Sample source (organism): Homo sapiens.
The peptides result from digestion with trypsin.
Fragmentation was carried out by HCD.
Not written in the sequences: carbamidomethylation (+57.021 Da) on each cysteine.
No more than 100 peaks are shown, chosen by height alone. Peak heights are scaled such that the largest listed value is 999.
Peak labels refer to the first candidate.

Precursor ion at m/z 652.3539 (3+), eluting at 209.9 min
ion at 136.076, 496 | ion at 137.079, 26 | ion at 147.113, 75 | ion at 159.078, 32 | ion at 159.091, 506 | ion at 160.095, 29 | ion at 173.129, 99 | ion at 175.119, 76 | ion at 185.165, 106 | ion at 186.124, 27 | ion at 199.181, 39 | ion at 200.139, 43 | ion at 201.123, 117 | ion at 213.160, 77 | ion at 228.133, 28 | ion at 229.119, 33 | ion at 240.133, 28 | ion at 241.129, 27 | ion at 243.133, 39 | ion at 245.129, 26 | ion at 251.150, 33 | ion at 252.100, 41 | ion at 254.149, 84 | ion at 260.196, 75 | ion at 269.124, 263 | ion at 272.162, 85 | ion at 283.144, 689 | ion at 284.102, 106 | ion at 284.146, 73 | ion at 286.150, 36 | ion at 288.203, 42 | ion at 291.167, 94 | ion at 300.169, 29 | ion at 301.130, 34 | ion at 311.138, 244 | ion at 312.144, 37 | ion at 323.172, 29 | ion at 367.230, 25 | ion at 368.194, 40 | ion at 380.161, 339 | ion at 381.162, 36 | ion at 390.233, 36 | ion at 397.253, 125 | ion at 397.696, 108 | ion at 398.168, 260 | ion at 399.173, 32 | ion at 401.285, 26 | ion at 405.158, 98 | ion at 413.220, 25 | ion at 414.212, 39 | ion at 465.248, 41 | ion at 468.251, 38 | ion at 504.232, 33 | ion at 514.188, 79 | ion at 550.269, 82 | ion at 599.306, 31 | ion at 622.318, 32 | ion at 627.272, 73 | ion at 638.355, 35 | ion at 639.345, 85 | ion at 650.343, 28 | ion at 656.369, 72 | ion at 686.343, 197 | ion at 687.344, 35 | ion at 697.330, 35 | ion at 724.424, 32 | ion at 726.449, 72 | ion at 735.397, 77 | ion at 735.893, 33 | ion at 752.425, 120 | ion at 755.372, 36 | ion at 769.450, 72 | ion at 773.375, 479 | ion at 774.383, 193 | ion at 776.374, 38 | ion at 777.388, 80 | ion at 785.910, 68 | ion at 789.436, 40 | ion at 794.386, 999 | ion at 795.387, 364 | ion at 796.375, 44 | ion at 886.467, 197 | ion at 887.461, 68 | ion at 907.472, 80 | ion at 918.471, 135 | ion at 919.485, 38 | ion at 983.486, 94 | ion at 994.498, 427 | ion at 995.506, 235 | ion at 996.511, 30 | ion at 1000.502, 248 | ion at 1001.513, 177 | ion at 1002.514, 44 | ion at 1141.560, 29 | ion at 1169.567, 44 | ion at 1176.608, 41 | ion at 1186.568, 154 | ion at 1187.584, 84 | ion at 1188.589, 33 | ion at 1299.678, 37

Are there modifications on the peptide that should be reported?
Yes: carbamylation on the N-terminus.

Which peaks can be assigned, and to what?
y1 +K	147.113
y2 +L	260.196
y3 +H	397.253
y5 +SD	599.306
y6 +S	686.343
y7 +S	773.375
y8 +L	886.467
y9 +N	1000.502
y10 +W	1186.568
y11 +L	1299.678
y11++	650.343
y13++ +GI	735.397
y14++ +T	785.910
b2 +(+43.01)-KN	286.150
b6	656.369
b7 +L	769.450
y7-H2O	755.372
y9-NH3	983.486
y10-NH3	1169.567
y14-NH3++	777.388
b2-NH3	269.124
b3-NH3	368.194
b4-H2O	468.251
b6-H2O	638.355
b6-NH3	639.345
b7-NH3	752.425
internal TGI-H2O	254.149
internal TGI	272.162
internal LWN	414.212
immonium W	159.091
immonium W 13C	160.095
y6 13C	687.344
y13++ 13C	735.893
y7 13C	774.383
y9 13C	1001.513
y9 13C2	1002.514

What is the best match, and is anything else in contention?
(+43.01)-KNVTGILWNLSSSDHLK (probable, 90%)

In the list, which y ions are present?
y1, y2, y3, y5, y6, y7, y8, y9, y10, y11, y13 and y14.

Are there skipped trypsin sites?
After K1; 1 in total.

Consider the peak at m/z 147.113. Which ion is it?
m/z 147.113 corresponds to y1, i.e. the last residue (K), charge 1+.